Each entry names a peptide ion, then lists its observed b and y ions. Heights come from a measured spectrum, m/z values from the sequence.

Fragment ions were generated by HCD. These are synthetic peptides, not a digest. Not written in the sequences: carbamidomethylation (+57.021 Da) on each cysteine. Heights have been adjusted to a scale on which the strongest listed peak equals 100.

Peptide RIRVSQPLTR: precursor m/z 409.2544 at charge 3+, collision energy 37
175.119	54	y(1)
213.650	16	b(3)²⁺
243.655	12	y(4)²⁺
270.192	9	b(2)
276.167	18	y(2)
306.701	10	b(5)²⁺
370.730	58	b(6)²⁺
389.251	27	y(3)
419.256	19	b(7)²⁺
475.798	17	b(8)²⁺
478.785	5	y(8)²⁺
486.303	100	y(4)
525.362	2	b(4)
526.322	6	b(9)²⁺
535.327	20	y(9)²⁺
612.394	13	b(5)
614.362	5	y(5)
701.394	13	y(6)
740.453	3	b(6)
800.462	7	y(7)
837.505	1	b(7)

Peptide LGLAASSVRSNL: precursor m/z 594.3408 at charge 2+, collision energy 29
132.102	3	y(1)
171.113	17	b(2)
246.145	2	y(2)
284.197	46	b(3)
333.177	1	y(3)
355.234	21	b(4)
381.709	1	y(7)²⁺
417.227	1	y(8)²⁺
426.271	9	b(5)
452.746	2	y(9)²⁺
489.278	10	y(4)
509.288	5	y(10)²⁺
513.303	2	b(6)
528.793	5	b(11)²⁺
537.799	3	y(11)²⁺
588.346	16	y(5)
600.335	1	b(7)
675.378	43	y(6)
699.404	1	b(8)
762.410	100	y(7)
833.448	94	y(8)
855.505	3	b(9)
904.485	70	y(9)
942.537	2	b(10)
1017.569	6	y(10)
1056.580	2	b(11)
1074.590	17	y(11)

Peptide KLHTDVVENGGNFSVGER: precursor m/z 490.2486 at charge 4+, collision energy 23
175.119	6	y(1)
230.629	9	y(4)²⁺
242.186	1	b(2)
274.145	6	y(5)²⁺
298.164	3	b(5)²⁺
304.162	3	y(2)
346.186	3	b(9)³⁺
347.680	8	y(6)²⁺
361.183	96	y(3)
365.193	4	b(10)³⁺
379.245	2	b(3)
384.200	2	b(11)³⁺
397.232	14	b(7)²⁺
404.701	2	y(7)²⁺
422.214	2	b(12)³⁺
460.251	79	y(4)
461.753	16	b(8)²⁺
471.237	9	b(13)³⁺
500.248	4	b(14)³⁺
518.775	11	b(9)²⁺
547.283	100	y(5)
547.285	100	b(10)²⁺
575.796	23	b(11)²⁺
595.320	3	b(5)
632.818	93	b(12)²⁺
694.352	23	y(6)
706.352	24	b(13)²⁺
749.868	10	b(14)²⁺
793.457	7	b(7)
808.395	5	y(7)
922.499	5	b(8)
1036.542	1	b(9)
1150.585	2	b(11)

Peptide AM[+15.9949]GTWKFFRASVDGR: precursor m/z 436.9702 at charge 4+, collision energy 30
174.087	1	y(3)²⁺
175.119	3	y(1)
219.080	6	b(2)
223.622	1	y(4)²⁺
232.140	53	y(2)
276.101	1	b(3)
346.165	1	b(6)²⁺
347.167	12	y(3)
352.186	4	y(9)³⁺
377.149	3	b(4)
380.707	4	y(7)²⁺
394.884	4	y(10)³⁺
446.236	2	y(4)
454.241	36	y(8)²⁺
456.911	10	y(11)³⁺
490.593	7	y(12)³⁺
509.600	61	y(13)³⁺
527.775	100	y(9)²⁺
533.268	4	y(5)
558.612	40	y(14)³⁺
563.228	1	b(5)
591.823	25	y(10)²⁺
604.305	3	y(6)
650.319	1	b(11)²⁺
684.862	13	y(11)²⁺
735.386	2	y(12)²⁺
763.897	3	y(13)²⁺

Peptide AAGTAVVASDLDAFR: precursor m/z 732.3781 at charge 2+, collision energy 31
143.081	10	b(2)
175.119	10	y(1)
200.103	7	b(3)
301.151	24	b(4)
322.187	3	y(2)
372.188	27	b(5)
393.224	28	y(3)
412.201	1	y(7)²⁺
471.256	23	b(6)
497.254	1	y(9)²⁺
508.251	6	y(4)
570.325	6	b(7)
621.336	22	y(5)
641.362	1	b(8)
736.362	10	y(6)
823.394	41	y(7)
843.421	1	b(10)
894.432	88	y(8)
993.500	100	y(9)
1092.568	45	y(10)
1163.605	24	y(11)
1264.653	2	y(12)
1321.675	3	y(13)

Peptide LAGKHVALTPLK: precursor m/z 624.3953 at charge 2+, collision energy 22
147.113	24	y(1)
185.128	7	b(2)
242.150	15	b(3)
260.197	3	y(2)
357.250	85	y(3)
370.245	47	b(4)
371.247	5	y(7)²⁺
439.777	19	y(8)²⁺
446.274	3	b(9)²⁺
458.297	30	y(4)
494.801	7	b(10)²⁺
503.824	8	y(9)²⁺
507.304	8	b(5)
532.335	80	y(10)²⁺
551.343	35	b(11)²⁺
567.853	38	y(11)²⁺
571.381	10	y(5)
606.372	36	b(6)
642.419	43	y(6)
677.409	13	b(7)
741.487	38	y(7)
790.493	28	b(8)
878.546	100	y(8)
891.541	50	b(9)
988.594	3	b(10)
1063.662	12	y(10)
1101.678	17	b(11)
1134.699	2	y(11)

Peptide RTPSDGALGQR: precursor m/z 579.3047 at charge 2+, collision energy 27
175.119	12	y(1)
258.156	6	b(2)
343.167	5	b(7)²⁺
360.199	1	y(3)
428.220	1	b(9)²⁺
442.241	1	b(4)
450.730	4	y(9)²⁺
473.283	1	y(4)
492.249	1	b(10)²⁺
501.254	1	y(10)²⁺
557.268	100	b(5)
601.342	88	y(6)
614.289	1	b(6)
685.326	4	b(7)
798.410	7	b(8)
855.432	3	b(9)
900.453	7	y(9)
983.490	9	b(10)
1001.501	9	y(10)

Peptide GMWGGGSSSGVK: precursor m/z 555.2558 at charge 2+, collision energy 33
147.113	14	y(1)
189.069	4	b(2)
246.181	3	y(2)
303.203	5	y(3)
375.149	3	b(3)
390.235	8	y(4)
432.170	4	b(4)
461.225	5	y(10)²⁺
477.267	8	y(5)
564.299	4	y(6)
621.320	11	y(7)
678.342	33	y(8)
735.363	100	y(9)
921.442	27	y(10)

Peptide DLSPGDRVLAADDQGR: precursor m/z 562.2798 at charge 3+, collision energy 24
175.119	1	y(1)
229.118	25	b(2)
232.140	1	y(2)
295.630	1	y(5)²⁺
316.150	13	b(3)
331.149	1	y(6)²⁺
360.199	4	y(3)
366.667	1	y(7)²⁺
413.203	1	b(4)
420.714	1	b(8)²⁺
423.209	1	y(8)²⁺
475.226	3	y(4)
477.256	1	b(9)²⁺
512.775	2	b(10)²⁺
548.293	1	b(11)²⁺
550.794	1	y(10)²⁺
590.253	5	y(5)
608.307	1	y(11)²⁺
636.818	8	y(12)²⁺
661.290	5	y(6)
663.320	1	b(13)²⁺
685.345	100	y(13)²⁺
728.861	72	y(14)²⁺
732.327	5	y(7)
741.353	1	b(7)
785.403	1	y(15)²⁺
840.421	1	b(8)
845.411	1	y(8)
953.505	1	b(9)
1024.542	1	b(10)